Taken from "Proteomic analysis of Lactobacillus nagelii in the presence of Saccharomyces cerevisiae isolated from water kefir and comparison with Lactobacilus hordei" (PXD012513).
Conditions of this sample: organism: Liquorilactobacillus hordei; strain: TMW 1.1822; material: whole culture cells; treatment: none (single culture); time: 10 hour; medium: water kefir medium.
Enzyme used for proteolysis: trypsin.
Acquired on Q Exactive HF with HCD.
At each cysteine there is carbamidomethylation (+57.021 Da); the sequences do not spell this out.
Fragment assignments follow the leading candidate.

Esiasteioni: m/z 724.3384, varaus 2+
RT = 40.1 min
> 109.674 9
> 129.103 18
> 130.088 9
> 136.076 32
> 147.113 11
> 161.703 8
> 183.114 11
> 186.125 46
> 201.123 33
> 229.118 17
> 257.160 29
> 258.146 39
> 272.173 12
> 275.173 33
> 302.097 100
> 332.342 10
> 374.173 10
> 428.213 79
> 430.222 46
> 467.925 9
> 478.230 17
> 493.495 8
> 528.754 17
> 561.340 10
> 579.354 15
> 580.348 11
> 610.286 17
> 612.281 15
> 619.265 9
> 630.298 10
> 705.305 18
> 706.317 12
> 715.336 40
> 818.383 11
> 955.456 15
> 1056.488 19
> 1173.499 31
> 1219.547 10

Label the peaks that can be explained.
parent-H2O^2 715.336
y2-NH3 258.146
a2 201.123
y2 275.173
immonium Y 136.076
b10 1173.499
y2-H2O 257.160
y9 1056.488
y1-H2O 129.103
y6 705.305
y8^2 478.230
y10^2 610.286
y9^2 528.754
b2 229.118
b5-H2O 612.281
y8 955.456
y7 818.383
y1 147.113
y10 1219.547
b3-H2O 374.173
b5 630.298
y1-NH3 130.088

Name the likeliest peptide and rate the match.
EVYTHLADEDQK (0.99)

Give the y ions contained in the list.
y1, y2, y6, y7, y8, y9 and y10.

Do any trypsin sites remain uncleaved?
None were missed.